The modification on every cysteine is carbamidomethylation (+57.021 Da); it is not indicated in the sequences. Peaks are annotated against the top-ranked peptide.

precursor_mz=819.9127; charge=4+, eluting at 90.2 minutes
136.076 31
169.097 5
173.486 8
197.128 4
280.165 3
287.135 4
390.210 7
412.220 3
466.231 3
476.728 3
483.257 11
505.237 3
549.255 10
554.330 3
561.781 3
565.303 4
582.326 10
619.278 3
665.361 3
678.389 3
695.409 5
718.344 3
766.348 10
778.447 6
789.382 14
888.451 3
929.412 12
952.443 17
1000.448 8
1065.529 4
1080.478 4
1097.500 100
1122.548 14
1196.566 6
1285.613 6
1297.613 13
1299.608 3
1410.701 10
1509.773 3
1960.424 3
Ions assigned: y9 (1097.500), immonium Y (136.076), b8 (952.443), b10 (1122.548), b7 (789.382), y11 (1297.613), y7 (929.412), PVTNA internal (483.257), y12 (1410.701), y6 (766.348), y9²⁺ (549.255), PVTNAV internal (582.326), y8 (1000.448), y3 (390.210), y10 (1196.566), b11 (1285.613), PA internal (169.097), PV internal (197.128), TNA internal (287.135), y9-NH3 (1080.478), b9 (1065.529), y13 (1509.773), b6 (718.344), PVTN internal (412.220), b8²⁺ (476.728), y4 (505.237), b10²⁺ (561.781), b8-CH4SO (888.451), y5 (619.278)
First choice: M(+15.99)KEIAEAYLGYPVTNAVITVPAYFNDSQR
Certainty: 99%
Lower-ranked matches: none
Chemical formula: C148H226N36O46S; Error: +1.4 ppm; Share of listed intensity explained: 88%; Bonds covered: 17 of 28; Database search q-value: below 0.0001; Source protein: Heat shock 70 kDa protein 1A (HSPA1A, P0DMV8); Location: 127-155; Measured neutral mass: 3275.622 Da; Order taken from the database: M1-E6, P12-A16, S27-R29

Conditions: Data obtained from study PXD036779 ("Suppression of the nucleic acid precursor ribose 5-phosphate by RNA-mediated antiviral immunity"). The sample under study is from Homo sapiens. Sample conditions: strain: HEK293 (PKR suppressed); material: cells; time: 48 h after transfection; extract: GFP-Trap pull-down, tryptic digest. Digestion: trypsin. The experiment used Orbitrap Fusion as its mass spectrometer.